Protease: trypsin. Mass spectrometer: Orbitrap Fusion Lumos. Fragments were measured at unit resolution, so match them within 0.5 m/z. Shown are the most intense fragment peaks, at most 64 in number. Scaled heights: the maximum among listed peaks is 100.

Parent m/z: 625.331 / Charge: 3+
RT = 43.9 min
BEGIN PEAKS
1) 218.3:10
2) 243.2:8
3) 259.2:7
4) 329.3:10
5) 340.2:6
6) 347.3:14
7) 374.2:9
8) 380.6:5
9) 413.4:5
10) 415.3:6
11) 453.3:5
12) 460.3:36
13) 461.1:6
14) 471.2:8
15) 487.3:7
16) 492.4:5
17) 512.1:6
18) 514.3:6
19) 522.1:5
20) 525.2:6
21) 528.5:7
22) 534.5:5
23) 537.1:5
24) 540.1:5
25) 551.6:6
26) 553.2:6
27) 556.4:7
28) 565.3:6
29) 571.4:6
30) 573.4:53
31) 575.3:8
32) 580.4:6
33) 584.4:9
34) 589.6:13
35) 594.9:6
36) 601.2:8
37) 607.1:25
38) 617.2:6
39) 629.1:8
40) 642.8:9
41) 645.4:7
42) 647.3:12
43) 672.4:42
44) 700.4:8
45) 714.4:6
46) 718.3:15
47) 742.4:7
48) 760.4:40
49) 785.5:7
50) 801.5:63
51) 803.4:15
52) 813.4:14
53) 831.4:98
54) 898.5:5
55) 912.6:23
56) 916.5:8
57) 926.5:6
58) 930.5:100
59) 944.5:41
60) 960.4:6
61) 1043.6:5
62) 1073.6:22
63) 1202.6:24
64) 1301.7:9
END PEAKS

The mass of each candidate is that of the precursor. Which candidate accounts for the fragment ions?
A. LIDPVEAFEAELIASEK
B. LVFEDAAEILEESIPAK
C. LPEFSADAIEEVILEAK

LPEFSADAIEEVILEAK, choice C. Match counts for b and y ions: 1 for A, 3 for B and 18 for C.

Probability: 99%
Matched peaks:
y2	218.3
y3-H2O	329.3
b3	340.2
y3	347.3
y4	460.3
y4 iso1	461.1
b4	487.3
b10-H2O++	528.5
y5	573.4
b6	645.4
y6	672.4
b7-H2O	742.4
b7	760.4
y7	801.5
a8	803.4
b8-H2O	813.4
b8	831.4
y8-H2O	912.6
b9-H2O	926.5
y8	930.5
b9	944.5
y9	1043.6
b10	1073.6
b11	1202.6
b12	1301.7